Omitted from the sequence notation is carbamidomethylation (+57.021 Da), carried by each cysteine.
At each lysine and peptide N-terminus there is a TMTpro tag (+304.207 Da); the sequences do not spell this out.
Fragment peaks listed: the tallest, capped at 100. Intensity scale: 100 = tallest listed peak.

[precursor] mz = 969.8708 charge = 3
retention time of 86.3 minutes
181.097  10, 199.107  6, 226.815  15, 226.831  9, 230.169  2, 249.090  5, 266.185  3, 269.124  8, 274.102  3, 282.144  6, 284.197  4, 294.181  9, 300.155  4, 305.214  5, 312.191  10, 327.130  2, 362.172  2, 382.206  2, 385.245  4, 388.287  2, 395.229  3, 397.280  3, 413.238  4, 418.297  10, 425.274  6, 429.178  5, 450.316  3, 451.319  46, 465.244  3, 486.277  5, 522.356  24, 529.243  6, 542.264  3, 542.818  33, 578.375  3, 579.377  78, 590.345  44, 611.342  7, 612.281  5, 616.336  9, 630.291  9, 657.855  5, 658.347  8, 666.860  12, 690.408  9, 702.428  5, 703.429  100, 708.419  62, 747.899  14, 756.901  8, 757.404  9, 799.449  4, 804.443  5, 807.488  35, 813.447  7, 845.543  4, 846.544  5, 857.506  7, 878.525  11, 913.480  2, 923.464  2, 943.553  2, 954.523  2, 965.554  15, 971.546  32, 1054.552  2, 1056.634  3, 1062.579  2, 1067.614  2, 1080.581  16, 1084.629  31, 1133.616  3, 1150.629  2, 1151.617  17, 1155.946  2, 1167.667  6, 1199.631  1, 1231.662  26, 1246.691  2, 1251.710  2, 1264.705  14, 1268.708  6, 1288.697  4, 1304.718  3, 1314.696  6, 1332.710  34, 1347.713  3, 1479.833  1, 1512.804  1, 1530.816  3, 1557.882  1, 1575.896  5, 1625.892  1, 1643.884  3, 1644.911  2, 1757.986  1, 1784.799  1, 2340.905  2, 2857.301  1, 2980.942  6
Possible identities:
1. LGDLPGNLM[Oxidation]TPTILADSAVEGAK | almost certain, 99%
Formula: C115[13C]14H217N27[15N]4O41S
Calculated mass: 2906.5920 Da
Precursor error: -0.5 ppm
Share of listed intensity explained: 76%
Cleavages seen: 19 of 22
Precursor neutral mass: 2906.591 Da
Stretches of unproven order: G2-D3, P5-G6, P11-T12
Marked peaks: 451.319 -> y1 | 522.356 -> y2 | 579.377 -> y3 | 708.419 -> y4 | 807.488 -> y5 | 878.525 -> y6 | 965.554 -> y7 | 1080.581 -> y8 | 1151.617 -> y9 | 1264.705 -> y10 | 1575.896 -> y13 | 418.297 -> b1 | 590.345 -> b3 | 703.429 -> b4 | 857.506 -> b6 | 971.546 -> b7 | 1084.629 -> b8 | 1231.662 -> b9 | 1332.710 -> b10 | 1530.816 -> b12 | 1643.884 -> b13 | 690.408 -> y4-H2O | 1062.579 -> y8-H2O | 1133.616 -> y9-H2O | 1246.691 -> y10-H2O | 1557.882 -> y13-H2O | 1150.629 -> y20-H2O++ | 954.523 -> b7-NH3 | 1167.667 -> b9-CH4SO | 1268.708 -> b10-CH4SO | 1314.696 -> b10-H2O | 1512.804 -> b12-H2O | 1625.892 -> b13-H2O | 943.553 -> a7 | 1056.634 -> a8 | 1304.718 -> a10 | 181.097 -> internal TP-H2O | 199.107 -> internal TP | 249.090 -> internal M[Oxidation]T | 269.124 -> internal PGN | 274.102 -> internal ADS | 282.144 -> internal TPT-H2O | 294.181 -> internal PTI-H2O | 300.155 -> internal TPT | 312.191 -> internal PTI | 362.172 -> internal LM[Oxidation]T | 382.206 -> internal LPGN | 413.238 -> internal TPTI | 425.274 -> internal PTIL | 529.243 -> internal PGNLM[Oxidation] | 611.342 -> internal PTILAD | 630.291 -> internal PGNLM[Oxidation]T | 305.214 -> tag ion

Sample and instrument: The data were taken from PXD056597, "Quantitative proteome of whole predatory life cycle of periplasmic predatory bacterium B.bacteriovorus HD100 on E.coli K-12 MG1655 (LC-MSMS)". The sample originates from Bdellovibrio bacteriovorus HD100. Recorded for this sample: strain: HD100 and K-12 MG1655; material: cell pellet; genotype: wild type; medium: Ca/HEPES buffer. Cleavage enzyme: trypsin. Spectrometer: Orbitrap Fusion Lumos.